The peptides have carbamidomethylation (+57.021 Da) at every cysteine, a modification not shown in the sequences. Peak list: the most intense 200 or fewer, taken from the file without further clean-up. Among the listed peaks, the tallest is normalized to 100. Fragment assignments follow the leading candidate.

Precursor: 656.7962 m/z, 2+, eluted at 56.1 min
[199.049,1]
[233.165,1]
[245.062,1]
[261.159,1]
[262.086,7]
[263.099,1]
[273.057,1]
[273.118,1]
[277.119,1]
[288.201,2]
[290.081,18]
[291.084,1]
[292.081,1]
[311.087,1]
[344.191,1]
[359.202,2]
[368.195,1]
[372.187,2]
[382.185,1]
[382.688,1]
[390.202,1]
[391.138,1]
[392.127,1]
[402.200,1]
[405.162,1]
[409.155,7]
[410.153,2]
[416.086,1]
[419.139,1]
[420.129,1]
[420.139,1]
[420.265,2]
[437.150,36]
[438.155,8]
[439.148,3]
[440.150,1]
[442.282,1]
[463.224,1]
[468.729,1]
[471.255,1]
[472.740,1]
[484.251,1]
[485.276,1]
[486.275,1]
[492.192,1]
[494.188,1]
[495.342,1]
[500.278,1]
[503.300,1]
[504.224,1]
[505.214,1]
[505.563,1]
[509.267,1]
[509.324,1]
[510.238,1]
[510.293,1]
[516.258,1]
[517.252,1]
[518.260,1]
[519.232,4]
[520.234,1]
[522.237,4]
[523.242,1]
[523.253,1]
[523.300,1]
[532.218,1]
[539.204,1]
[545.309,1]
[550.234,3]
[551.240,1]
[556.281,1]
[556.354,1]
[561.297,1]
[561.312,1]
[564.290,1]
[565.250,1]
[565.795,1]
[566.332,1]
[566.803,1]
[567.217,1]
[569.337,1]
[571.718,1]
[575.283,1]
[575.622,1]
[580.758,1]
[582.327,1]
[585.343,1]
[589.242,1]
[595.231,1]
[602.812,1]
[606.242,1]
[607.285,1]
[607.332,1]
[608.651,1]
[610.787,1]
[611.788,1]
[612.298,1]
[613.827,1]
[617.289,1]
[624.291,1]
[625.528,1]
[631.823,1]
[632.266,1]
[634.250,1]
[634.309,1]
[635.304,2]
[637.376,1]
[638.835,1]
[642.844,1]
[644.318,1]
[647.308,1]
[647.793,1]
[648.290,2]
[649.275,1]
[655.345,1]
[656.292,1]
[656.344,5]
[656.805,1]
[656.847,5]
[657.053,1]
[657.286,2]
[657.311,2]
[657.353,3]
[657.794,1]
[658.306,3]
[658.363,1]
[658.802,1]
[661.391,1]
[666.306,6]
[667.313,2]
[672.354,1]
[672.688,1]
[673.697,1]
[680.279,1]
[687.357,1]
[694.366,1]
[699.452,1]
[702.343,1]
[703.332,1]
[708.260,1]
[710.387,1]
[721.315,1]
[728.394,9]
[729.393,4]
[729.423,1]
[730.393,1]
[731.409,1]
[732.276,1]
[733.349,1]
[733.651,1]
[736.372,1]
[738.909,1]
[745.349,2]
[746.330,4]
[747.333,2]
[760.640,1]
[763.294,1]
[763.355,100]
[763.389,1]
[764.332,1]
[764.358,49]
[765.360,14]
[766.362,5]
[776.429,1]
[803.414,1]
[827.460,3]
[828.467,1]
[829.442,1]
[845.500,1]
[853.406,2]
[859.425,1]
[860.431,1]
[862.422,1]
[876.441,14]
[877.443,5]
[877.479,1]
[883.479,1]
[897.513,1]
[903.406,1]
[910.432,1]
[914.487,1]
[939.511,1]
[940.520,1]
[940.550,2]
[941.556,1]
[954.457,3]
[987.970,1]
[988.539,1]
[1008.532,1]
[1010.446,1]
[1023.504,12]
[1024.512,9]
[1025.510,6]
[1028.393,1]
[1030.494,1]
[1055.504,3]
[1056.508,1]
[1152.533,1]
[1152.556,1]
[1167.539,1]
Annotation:
359.202 → y3 +SPR
519.232 → y4 +C
666.306 → y5 +F
763.355 → y6 +P
382.185 → y6++
876.441 → y7 +I
1023.504 → y8 +F
1152.556 → y9 +E
290.081 → b2 +CE
437.150 → b3 +F
550.234 → b4 +I
649.275 → y5-NH3
745.349 → y6-H2O
746.330 → y6-NH3
859.425 → y7-NH3
419.139 → b3-H2O
532.218 → b4-H2O
262.086 → a2
409.155 → a3
522.237 → a4
647.793 → prec-H2O++
648.290 → prec-NH3++
233.165 → internal FI-CO
261.159 → internal FI
277.119 → internal EF
390.202 → internal EFI
405.162 → internal PFC
492.192 → internal PFCS
589.242 → internal PFCSP
291.084 → b2 isotope
438.155 → b3 isotope
520.234 → y4 isotope
523.242 → a4 isotope
551.240 → b4 isotope
667.313 → y5 isotope
747.333 → y6-NH3 isotope
764.358 → y6 isotope
765.360 → y6 2nd isotope
766.362 → y6 3rd isotope
860.431 → y7-NH3 isotope
877.443 → y7 isotope
1024.512 → y8 isotope
1025.510 → y8 2nd isotope
Candidate sequences: {"CEFIPFCSPR": "50%", "CEFLPFCSPR": "50%"}
These differ only by I and L, which have the same mass.

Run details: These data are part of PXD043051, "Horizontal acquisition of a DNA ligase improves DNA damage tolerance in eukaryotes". Derived from Adineta vaga. Sample conditions: material: whole animal soluble protein extract. The digest was prepared with trypsin. MS used: timsTOF Pro.